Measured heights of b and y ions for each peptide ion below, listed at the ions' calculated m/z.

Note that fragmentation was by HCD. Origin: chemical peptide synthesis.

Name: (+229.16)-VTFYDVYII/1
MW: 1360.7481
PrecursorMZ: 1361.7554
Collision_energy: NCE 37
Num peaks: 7
329.239 38 b1
430.286 35 b2
577.355 22 b3
740.418 9 b4
855.445 100 b5
954.513 13 b6
1117.577 4 b7

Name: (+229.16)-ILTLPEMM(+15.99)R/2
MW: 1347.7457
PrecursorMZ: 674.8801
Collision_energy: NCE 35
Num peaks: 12
175.119 53 y1
343.254 100 b1
453.195 12 y3
456.338 49 b2
557.386 48 b3
670.470 81 b4
679.290 14 y5
893.422 8 y7
896.565 47 b6
1006.506 16 y8
1027.606 11 b7
1174.641 5 b8

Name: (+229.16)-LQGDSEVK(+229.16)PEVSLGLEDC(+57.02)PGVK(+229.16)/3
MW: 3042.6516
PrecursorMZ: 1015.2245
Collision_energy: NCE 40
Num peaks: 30
343.254 55 b1
376.276 100 y1
471.313 36 b2
475.344 16 y2
528.334 9 b3
532.366 18 y3
629.418 98 y4
643.361 59 b4
658.385 46 b8^2
706.911 5 b9^2
730.393 10 b5
771.432 49 b10^2
789.449 57 y5
820.967 14 b11^2
859.436 71 b6
864.483 16 b12^2
864.956 11 y14^2
904.476 16 y6
949.535 13 b14^2
958.504 44 b7
1033.519 12 y7
1070.599 4 b16^2
1128.112 6 b17^2
1146.603 6 y8
1157.640 8 y17^2
1203.624 20 y9
1315.762 13 b8
1403.740 9 y11
1502.809 5 y12
1728.904 9 y14

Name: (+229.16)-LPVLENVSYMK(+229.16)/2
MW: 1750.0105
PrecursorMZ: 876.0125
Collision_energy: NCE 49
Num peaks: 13
343.254 100 b1
376.276 44 y1
440.307 21 b2
507.316 23 y2
539.375 24 b3
652.460 7 b4
670.380 10 y3
757.412 12 y4
781.502 7 b5
856.480 2 y5
895.545 5 b6
970.523 2 y6
1099.566 1 y7

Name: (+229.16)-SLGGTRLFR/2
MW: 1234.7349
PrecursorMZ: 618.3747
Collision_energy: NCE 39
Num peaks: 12
175.119 100 y1
317.202 45 b1
322.187 16 y2
401.243 15 b6^2
430.286 23 b2
435.271 12 y3
487.308 21 b3
531.319 5 b8^2
544.329 23 b4
645.377 18 b5
801.478 5 b6
806.463 5 y7

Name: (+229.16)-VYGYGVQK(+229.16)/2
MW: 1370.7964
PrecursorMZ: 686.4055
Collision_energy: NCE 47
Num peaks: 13
329.239 100 b1
376.276 56 y1
492.302 30 b2
504.334 34 y2
549.323 36 b3
603.403 6 y3
660.424 16 y4
712.387 16 b4
769.408 24 b5
823.488 5 y5
868.477 5 b6
880.509 5 y6
1043.572 4 y7

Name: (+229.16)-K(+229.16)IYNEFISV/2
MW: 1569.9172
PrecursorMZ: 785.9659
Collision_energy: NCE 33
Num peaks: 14
205.118 6 y2
318.202 1 y3
489.313 5 b4^2
553.834 58 b5^2
587.428 3 b1
627.368 100 b6^2
683.910 55 b7^2
700.512 2 b2
727.426 19 b8^2
863.576 2 b3
977.618 2 b4
1106.661 5 b5
1253.729 5 b6
1366.813 1 b7

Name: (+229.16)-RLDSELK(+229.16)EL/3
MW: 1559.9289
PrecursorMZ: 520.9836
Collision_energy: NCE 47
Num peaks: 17
132.102 13 y1
193.639 27 b1^2
250.181 3 b2^2
307.695 100 b3^2
351.211 9 b4^2
386.271 29 b1
415.732 27 b5^2
472.274 9 b6^2
499.355 4 b2
614.382 19 b3
618.402 25 y3
701.414 6 b4
731.486 10 y4
830.457 26 b5
943.541 15 b6
947.561 6 y6
1062.588 3 y7

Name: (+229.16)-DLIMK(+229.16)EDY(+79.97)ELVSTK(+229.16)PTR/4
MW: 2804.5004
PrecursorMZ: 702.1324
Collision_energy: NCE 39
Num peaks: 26
175.119 12 y1
345.197 8 b1
365.742 2 y4^2
373.219 6 y3
458.281 5 b2
459.782 7 y6^2
509.316 3 y7^2
530.335 4 b5^2
565.858 5 y8^2
571.365 6 b3
594.857 4 b6^2
630.380 1 y9^2
652.370 12 b7^2
702.406 100 b4
745.721 1 y14^3
751.895 4 y10^2
773.885 2 b8^2
809.408 1 y11^2
811.770 2 b14^3
821.111 1 y16^3
838.406 6 b9^2
877.804 4 b16^3
894.948 2 b10^2
918.557 2 y6
944.483 1 b11^2
1017.625 1 y7

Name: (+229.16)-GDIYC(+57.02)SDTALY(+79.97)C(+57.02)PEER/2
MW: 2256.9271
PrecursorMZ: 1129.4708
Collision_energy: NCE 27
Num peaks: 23
175.119 53 y1
304.162 63 y2
402.219 82 b2
515.303 48 b3
530.257 45 y4
678.366 43 b4
690.288 36 y5
838.397 41 b5
925.429 17 b6
933.317 28 y6
1040.456 100 b7
1046.401 26 y7
1117.438 27 y8
1141.503 21 b8
1212.540 28 b9
1218.486 86 y9
1325.625 24 b10
1420.545 22 y11
1568.654 23 b11
1580.576 15 y12
1728.685 20 b12
1743.639 17 y13
1856.723 13 y14

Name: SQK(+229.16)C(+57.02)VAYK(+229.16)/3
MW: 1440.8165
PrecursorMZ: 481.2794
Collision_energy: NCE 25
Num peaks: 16
216.098 11 b2
287.182 12 b3^2
367.197 20 b4^2
376.276 23 y1
416.731 15 b5^2
435.241 4 y5^2
452.250 11 b6^2
533.781 2 b7^2
539.339 53 y2
573.356 17 b3
610.376 100 y3
613.870 24 y6^2
709.445 12 y4
733.386 4 b4
869.475 4 y5
903.492 1 b6

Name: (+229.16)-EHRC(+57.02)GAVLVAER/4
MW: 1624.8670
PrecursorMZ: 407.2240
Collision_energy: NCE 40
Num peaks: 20
175.119 100 y1
237.637 1 y4^2
271.473 2 b4^3
290.480 7 b5^3
304.162 17 y2
326.690 12 b3^2
359.213 18 b1
375.199 99 y3
406.705 9 b4^2
435.216 53 b5^2
470.735 86 b6^2
474.267 60 y4
496.272 9 b2
520.269 28 b7^2
576.811 4 b8^2
587.351 14 y5
652.373 2 b3
869.425 4 b5
940.462 12 b6
1039.531 4 b7

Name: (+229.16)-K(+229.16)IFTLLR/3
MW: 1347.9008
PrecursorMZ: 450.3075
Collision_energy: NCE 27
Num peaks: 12
175.119 85 y1
288.203 3 y2
294.218 25 b1^2
350.760 21 b2^2
401.287 3 y3
424.294 19 b3^2
474.818 60 b4^2
502.335 10 y4
531.360 100 b5^2
587.902 56 b6^2
649.403 14 y5
762.487 11 y6